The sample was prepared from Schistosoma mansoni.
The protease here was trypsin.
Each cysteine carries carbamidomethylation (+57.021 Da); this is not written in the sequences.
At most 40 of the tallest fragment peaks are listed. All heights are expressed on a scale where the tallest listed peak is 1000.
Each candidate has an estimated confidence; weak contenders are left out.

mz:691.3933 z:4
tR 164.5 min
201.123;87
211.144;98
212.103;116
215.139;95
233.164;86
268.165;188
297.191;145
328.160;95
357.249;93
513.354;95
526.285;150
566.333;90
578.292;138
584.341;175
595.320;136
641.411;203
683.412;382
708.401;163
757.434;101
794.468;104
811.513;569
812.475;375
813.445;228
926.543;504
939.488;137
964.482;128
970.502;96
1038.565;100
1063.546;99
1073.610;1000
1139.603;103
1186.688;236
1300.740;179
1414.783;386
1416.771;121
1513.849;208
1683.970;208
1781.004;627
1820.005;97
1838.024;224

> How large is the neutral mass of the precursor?
The neutral mass is 2761.544 Da, from (m/z − 1.00728) × 4.

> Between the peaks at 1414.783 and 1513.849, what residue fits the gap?
The two peaks differ by 99.066; this matches valine (V), residue mass 99.068.

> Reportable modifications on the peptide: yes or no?
No, nothing to report.

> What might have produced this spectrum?
TGKPLSVELGPGIVNNIFDGIQRPLK
Confidence in the match: near certain

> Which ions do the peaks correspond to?
201.123 = LS internal | 211.144 = PL internal | 212.103 = GPG internal | 268.165 = LGP internal | 328.160 = VNN internal | 357.249 = y3 | 513.354 = y4 | 526.285 = PLSVE internal | 566.333 = b6-H2O | 584.341 = b6 | 595.320 = PGIVNN internal | 641.411 = y5 | 683.412 = b7 | 757.434 = y13^2 | 811.513 = y7 | 926.543 = y8 | 1073.610 = y9 | 1186.688 = y10 | 1300.740 = y11 | 1414.783 = y12 | 1513.849 = y13 | 1683.970 = y15 | 1781.004 = y16 | 1820.005 = b18-NH3 | 1838.024 = y17

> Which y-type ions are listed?
y3, y4, y5, y7, y8, y9, y10, y11, y12, y13, y15, y16 and y17.

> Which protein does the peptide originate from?
H(+)-transporting two-sector ATPase (A0A3Q0KP48), residues 83 to 108.